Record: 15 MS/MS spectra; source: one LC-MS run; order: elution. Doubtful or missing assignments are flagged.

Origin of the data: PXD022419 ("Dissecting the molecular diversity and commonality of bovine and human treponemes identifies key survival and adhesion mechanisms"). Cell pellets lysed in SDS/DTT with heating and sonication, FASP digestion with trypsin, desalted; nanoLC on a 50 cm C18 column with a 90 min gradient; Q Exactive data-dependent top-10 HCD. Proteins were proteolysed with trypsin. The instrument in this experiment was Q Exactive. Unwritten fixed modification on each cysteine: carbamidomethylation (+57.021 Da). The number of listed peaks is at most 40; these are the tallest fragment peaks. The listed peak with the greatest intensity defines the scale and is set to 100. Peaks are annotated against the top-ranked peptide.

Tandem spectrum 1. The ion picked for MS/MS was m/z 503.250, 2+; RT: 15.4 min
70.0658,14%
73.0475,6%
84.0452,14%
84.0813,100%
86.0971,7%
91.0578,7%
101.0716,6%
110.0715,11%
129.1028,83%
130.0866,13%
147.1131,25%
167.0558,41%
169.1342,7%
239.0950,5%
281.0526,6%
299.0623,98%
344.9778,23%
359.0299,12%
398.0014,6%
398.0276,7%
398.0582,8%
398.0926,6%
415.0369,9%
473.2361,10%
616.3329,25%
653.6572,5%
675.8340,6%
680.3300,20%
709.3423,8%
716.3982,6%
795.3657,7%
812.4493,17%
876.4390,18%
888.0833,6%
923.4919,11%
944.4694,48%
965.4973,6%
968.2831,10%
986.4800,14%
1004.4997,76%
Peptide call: no peptide assigned
Precursor neutral mass: 1004.485 Da

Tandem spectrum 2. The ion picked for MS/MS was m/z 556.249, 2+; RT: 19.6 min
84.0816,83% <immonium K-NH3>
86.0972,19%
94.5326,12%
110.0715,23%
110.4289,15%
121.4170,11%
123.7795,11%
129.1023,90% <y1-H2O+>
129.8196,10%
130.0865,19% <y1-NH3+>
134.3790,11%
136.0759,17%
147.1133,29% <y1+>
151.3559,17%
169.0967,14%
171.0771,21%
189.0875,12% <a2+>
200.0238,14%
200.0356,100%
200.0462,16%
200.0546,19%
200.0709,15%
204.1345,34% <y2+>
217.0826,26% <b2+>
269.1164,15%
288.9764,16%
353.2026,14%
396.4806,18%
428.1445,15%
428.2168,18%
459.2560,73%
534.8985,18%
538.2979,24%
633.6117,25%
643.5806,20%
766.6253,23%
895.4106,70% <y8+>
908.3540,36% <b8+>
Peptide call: TDVDEFSNGK
Assignment confidence: 40%
Precursor neutral mass: 1110.483 Da

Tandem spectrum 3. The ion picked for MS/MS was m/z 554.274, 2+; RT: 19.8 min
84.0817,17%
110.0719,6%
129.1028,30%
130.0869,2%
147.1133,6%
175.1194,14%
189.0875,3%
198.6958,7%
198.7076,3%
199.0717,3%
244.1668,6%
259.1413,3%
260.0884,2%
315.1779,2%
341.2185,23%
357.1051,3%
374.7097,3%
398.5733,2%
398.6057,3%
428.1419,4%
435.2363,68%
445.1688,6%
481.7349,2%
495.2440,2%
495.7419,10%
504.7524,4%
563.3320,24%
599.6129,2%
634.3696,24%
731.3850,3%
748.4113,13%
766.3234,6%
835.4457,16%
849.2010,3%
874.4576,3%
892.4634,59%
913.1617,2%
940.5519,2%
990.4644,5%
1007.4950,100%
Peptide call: no confident match
Precursor neutral mass: 1106.533 Da

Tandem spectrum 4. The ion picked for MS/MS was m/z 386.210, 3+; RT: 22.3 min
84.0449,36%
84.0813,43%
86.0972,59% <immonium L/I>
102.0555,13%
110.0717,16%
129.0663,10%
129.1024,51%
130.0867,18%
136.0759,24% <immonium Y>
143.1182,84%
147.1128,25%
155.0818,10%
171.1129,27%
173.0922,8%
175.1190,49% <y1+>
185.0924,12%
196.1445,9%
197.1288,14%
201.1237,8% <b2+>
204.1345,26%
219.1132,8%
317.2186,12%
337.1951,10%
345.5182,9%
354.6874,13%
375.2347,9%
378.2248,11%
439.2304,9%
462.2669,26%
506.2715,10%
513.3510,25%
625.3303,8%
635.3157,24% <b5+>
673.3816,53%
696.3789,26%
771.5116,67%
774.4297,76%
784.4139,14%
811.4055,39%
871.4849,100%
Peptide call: SLRDYISFR
Assignment confidence: 40%
Precursor neutral mass: 1155.608 Da

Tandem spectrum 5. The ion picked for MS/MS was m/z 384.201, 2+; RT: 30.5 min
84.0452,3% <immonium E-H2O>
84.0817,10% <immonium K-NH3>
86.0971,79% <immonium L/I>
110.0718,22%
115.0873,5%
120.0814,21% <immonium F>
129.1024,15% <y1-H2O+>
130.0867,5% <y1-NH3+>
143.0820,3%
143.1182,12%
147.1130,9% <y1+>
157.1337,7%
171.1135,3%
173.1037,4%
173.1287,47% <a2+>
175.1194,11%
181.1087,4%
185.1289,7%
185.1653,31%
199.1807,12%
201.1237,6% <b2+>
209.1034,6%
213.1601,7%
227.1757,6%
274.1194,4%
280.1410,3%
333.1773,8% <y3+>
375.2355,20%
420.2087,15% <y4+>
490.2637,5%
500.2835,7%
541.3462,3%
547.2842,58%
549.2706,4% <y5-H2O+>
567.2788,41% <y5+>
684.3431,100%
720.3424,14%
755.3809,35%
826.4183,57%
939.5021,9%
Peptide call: SLFSGEK
Assignment confidence: 80%
Precursor neutral mass: 766.387 Da

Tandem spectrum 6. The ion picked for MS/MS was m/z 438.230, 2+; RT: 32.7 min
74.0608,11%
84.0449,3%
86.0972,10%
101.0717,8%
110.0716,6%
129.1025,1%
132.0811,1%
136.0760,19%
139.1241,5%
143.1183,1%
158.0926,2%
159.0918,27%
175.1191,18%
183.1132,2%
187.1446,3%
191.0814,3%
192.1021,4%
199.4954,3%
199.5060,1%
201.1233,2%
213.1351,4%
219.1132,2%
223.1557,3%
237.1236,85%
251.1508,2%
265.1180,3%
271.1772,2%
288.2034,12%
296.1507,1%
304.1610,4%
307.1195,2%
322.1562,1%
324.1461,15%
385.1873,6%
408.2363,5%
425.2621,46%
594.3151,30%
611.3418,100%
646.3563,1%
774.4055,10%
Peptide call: unidentified
Precursor neutral mass: 874.445 Da

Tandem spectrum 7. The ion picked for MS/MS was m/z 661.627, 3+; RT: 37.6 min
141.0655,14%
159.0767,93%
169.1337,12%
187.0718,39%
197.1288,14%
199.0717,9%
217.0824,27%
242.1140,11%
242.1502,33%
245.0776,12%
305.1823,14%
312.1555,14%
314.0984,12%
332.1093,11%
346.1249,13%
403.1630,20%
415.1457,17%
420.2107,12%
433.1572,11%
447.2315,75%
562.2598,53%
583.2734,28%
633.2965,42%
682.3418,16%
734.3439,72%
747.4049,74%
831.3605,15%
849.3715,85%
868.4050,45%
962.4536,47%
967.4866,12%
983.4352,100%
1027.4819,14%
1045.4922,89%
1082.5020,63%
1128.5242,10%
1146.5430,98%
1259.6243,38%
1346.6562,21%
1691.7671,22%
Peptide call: no reliable match
Precursor neutral mass: 1981.859 Da
Several fragments fit a peptide of similar m/z: GAIVDGEVYDSAK (2+), giving b3+ 242.1502, y3+ 305.1823, y4+ 420.2107, y5+ 583.2734, y6+ 682.3418, y8+ 868.4050, y9+ 983.4352, y10+ 1082.5020

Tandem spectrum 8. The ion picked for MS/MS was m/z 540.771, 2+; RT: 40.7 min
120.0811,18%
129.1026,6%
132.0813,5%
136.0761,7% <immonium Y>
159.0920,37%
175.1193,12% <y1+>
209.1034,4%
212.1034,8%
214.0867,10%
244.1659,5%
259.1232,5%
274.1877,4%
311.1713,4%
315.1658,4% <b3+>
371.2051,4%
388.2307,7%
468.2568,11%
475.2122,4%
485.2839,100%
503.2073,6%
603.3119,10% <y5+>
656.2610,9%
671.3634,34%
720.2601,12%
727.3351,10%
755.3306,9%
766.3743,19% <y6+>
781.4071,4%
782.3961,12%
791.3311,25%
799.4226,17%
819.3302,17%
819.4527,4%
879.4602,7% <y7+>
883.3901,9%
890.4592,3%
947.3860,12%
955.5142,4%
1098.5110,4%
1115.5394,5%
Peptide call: NSLYGELER
Assignment confidence: 85%
From protein: Uncharacterized protein (FUT82_10835, A0A0B7GUN6)
Location: 21-29
Precursor neutral mass: 1079.527 Da
Probably co-isolated: FM(+15.99)AHCGVQWPNVR (3+), giving y2+ 274.1877, y3+ 388.2307, y4+ 485.2839, b4+ 503.2073, y5+ 671.3634, b6+ 720.2601, y6+ 799.4226, b7+ 819.3302, b8+ 947.3860, y8+ 955.5142, y9+ 1115.5394

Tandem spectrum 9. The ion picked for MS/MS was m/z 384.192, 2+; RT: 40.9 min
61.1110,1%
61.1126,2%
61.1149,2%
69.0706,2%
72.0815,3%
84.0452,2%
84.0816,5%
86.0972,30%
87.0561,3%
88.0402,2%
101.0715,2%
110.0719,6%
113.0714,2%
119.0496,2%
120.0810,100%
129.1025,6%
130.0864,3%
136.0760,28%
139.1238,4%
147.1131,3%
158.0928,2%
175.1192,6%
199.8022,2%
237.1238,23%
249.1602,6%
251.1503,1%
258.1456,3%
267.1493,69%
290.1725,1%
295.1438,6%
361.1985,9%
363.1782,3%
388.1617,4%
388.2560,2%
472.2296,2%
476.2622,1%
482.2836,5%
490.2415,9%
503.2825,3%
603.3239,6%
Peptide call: none found
Precursor neutral mass: 766.369 Da

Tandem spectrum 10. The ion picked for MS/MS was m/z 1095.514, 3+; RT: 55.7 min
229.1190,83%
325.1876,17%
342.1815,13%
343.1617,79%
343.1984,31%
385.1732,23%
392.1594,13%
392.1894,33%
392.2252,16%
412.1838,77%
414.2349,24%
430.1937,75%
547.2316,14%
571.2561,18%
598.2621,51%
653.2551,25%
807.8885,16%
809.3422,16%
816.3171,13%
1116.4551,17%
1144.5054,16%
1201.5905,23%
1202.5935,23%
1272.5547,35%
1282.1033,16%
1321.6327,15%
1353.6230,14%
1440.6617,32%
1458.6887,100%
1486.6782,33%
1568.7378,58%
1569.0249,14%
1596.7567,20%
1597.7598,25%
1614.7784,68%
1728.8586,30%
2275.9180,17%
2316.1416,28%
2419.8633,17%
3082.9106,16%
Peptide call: no reliable match
Precursor neutral mass: 3283.520 Da

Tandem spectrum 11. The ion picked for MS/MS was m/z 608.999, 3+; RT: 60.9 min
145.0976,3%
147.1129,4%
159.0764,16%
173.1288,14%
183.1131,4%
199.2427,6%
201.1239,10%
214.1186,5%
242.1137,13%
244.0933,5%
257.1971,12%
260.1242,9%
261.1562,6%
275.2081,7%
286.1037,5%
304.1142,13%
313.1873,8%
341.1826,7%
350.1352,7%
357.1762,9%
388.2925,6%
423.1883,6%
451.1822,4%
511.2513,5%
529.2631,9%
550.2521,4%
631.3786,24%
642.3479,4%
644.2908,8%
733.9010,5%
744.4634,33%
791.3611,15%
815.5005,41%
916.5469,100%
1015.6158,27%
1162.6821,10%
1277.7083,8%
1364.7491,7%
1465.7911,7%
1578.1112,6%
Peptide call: unidentified
Precursor neutral mass: 1823.975 Da

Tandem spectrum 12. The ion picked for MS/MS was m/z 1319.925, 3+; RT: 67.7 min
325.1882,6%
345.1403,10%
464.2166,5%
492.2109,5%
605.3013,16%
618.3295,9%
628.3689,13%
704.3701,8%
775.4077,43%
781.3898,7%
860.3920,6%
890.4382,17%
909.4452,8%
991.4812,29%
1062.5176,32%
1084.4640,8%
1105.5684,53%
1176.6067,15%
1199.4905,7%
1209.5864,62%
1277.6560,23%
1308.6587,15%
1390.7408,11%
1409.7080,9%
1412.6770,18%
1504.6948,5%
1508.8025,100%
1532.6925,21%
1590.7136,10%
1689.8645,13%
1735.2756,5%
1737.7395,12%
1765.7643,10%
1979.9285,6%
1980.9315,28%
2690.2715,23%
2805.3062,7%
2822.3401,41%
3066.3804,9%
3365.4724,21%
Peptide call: none found
Precursor neutral mass: 3956.753 Da

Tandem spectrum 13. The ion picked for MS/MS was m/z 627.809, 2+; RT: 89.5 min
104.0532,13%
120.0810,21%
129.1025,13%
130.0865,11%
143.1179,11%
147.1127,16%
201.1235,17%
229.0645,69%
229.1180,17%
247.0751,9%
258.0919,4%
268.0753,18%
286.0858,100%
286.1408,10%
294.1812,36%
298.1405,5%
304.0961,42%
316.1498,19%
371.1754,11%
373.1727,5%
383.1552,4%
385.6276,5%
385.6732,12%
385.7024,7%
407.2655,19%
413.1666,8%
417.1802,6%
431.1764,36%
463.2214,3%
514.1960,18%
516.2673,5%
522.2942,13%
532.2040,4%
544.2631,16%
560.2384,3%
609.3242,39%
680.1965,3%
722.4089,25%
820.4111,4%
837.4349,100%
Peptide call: no peptide assigned
Precursor neutral mass: 1253.603 Da

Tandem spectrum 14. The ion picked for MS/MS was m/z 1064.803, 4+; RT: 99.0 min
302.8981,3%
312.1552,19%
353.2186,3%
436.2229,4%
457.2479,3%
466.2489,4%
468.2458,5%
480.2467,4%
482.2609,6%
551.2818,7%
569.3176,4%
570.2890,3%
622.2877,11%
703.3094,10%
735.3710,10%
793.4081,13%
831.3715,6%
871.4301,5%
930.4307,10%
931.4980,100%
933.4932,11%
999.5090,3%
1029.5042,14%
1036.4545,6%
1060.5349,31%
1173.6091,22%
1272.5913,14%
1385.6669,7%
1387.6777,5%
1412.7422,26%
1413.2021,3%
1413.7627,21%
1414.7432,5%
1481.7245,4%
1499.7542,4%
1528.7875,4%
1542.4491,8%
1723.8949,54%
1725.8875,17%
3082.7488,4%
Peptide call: no reliable match
Precursor neutral mass: 4255.183 Da

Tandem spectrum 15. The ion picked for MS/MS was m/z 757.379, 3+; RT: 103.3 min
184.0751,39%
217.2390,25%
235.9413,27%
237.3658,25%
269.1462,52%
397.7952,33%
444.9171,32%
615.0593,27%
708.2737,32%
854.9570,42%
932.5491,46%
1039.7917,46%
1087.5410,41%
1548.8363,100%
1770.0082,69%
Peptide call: not identified
Precursor neutral mass: 2269.115 Da